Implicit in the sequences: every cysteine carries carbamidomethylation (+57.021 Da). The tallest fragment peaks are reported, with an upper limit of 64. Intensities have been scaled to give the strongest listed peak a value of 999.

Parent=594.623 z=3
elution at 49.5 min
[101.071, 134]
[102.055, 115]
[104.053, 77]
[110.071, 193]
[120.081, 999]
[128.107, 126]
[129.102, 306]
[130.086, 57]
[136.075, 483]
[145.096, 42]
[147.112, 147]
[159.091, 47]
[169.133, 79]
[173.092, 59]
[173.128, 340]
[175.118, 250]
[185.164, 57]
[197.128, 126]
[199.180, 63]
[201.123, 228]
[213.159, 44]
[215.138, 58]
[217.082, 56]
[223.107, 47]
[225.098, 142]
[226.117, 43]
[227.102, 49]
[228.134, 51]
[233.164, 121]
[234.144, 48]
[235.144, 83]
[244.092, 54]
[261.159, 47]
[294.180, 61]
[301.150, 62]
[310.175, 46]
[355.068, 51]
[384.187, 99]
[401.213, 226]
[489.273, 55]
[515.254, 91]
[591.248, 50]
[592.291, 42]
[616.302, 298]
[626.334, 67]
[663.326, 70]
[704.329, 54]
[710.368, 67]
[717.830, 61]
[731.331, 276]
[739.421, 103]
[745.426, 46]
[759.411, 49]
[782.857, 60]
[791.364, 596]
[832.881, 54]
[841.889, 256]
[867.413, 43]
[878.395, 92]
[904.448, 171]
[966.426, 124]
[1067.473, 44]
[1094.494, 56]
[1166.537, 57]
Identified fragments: 175.118 = y1 | 401.213 = y3 | 515.254 = y4 | 616.302 = y5 | 731.331 = y6 | 878.395 = y7 | 717.830 = y12^2 | 841.889 = y14^2 | 201.123 = b2 | 791.364 = b7 | 904.448 = b8 | 1166.537 = b10 | 384.187 = y3-17 | 782.857 = y13-17^2 | 832.881 = y14-18^2 | 173.128 = a2 | 217.082 = internal DT | 227.102 = internal PE | 233.164 = internal LF-28 | 261.159 = internal LF | 102.055 = immonium E | 120.081 = immonium F
Leading candidate: VTFGRDDLFDTNPER (99%)
Mods: none
Elemental formula: C77H116N22O27
Bond coverage: 10 of 14
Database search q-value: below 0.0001
Order taken from the database: G4-D7, P13-E14

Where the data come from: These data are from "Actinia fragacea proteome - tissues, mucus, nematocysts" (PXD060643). Sample source (organism): Actinia fragacea. Sample conditions: material: nematocysts; extract: SDT buffer protein extract, trypsin digest. Digestion protease: trypsin. Acquisition was done on Q Exactive HF.